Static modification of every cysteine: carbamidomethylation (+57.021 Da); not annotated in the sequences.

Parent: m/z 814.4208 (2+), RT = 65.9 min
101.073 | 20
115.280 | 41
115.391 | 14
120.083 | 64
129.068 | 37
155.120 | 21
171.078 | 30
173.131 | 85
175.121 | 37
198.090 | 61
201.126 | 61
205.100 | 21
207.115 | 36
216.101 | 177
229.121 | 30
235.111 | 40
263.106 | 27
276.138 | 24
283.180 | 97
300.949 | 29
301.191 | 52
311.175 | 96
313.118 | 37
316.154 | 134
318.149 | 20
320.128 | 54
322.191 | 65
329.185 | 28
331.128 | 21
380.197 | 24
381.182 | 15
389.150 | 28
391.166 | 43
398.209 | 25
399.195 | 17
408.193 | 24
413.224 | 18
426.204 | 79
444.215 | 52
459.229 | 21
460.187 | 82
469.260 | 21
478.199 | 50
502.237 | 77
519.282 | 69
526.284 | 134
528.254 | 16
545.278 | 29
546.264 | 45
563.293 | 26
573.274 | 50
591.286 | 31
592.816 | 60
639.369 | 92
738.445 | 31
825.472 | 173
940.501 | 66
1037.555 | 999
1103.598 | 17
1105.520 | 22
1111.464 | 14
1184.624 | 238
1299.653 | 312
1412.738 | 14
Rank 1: GASIDFPDSVIGFFR [99%]
Modifications: none
Theoretical neutral mass: 1626.8042 Da
Precursor error: +14.0 ppm
Share of listed intensity explained: 78%
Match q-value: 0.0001
From protein: Pyruvate carboxylase (RAK27_16805, A0AAW9K6R5)
Residues: 898-912
Residues whose order the peaks leave open: G1-A2
Peak assignments:
101.073 | 20 = a2
115.280 | 41 = ?
115.391 | 14 = ?
120.083 | 64 = Imm-F
129.068 | 37 = b2
155.120 | 21 = ?
171.078 | 30 = ?
173.131 | 85 = internal-SI-CO
175.121 | 37 = y1
198.090 | 61 = b3-H2O
201.126 | 61 = internal-SI
205.100 | 21 = internal-GF
207.115 | 36 = ?
216.101 | 177 = b3
229.121 | 30 = internal-ID
235.111 | 40 = internal-DF-CO
263.106 | 27 = internal-DF
276.138 | 24 = ?
283.180 | 97 = ?
300.949 | 29 = ?
301.191 | 52 = a4
311.175 | 96 = b4-H2O
313.118 | 37 = ?
316.154 | 134 = internal-SID
318.149 | 20 = ?
320.128 | 54 = ?
322.191 | 65 = y2
329.185 | 28 = b4
331.128 | 21 = ?
380.197 | 24 = ?
381.182 | 15 = ?
389.150 | 28 = ?
391.166 | 43 = ?
398.209 | 25 = ?
399.195 | 17 = internal-PDSV
408.193 | 24 = ?
413.224 | 18 = ?
426.204 | 79 = b5-H2O
444.215 | 52 = b5
459.229 | 21 = ?
460.187 | 82 = ?
469.260 | 21 = y3
478.199 | 50 = ?
502.237 | 77 = ?
519.282 | 69 = y9 2+
526.284 | 134 = y4
528.254 | 16 = ?
545.278 | 29 = ?
546.264 | 45 = ?
563.293 | 26 = a6
573.274 | 50 = b6-H2O
591.286 | 31 = b6
592.816 | 60 = y10 2+
639.369 | 92 = y5
738.445 | 31 = y6
825.472 | 173 = y7
940.501 | 66 = y8
1037.555 | 999 = y9
1103.598 | 17 = ?
1105.520 | 22 = ?
1111.464 | 14 = ?
1184.624 | 238 = y10
1299.653 | 312 = y11
1412.738 | 14 = y12

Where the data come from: Experimental condition: material: bacterial cells; medium: meat simulation medium; time: exponential growth phase. The protease here was trypsin. Peptides were fragmented with HCD and the spectra were recorded on Q Exactive HF-X.